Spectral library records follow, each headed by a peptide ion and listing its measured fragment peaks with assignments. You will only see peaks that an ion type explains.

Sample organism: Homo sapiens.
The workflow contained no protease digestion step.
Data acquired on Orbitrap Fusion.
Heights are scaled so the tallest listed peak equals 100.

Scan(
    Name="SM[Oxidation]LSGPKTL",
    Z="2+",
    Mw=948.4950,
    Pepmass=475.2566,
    Mz=[84.081, 86.096, 132.102, 171.077, 233.150, 235.075, 283.177, 348.159, 458.298, 515.320, 584.341, 602.352, 697.427, 715.436, 717.359, 949.501],
    relInt=[2, 5, 3, 3, 3, 10, 2, 3, 2, 4, 2, 11, 1, 17, 2, 100],
    label=["K-NH3 immonium", "L/I immonium", "y1", "b2-CH4SO", "y2", "b2", "internal GPK", "b3", "y4", "y5", "y6-H2O", "y6", "y7-H2O", "y7", "b7", "p"]
)
ID confidence: confident, 99%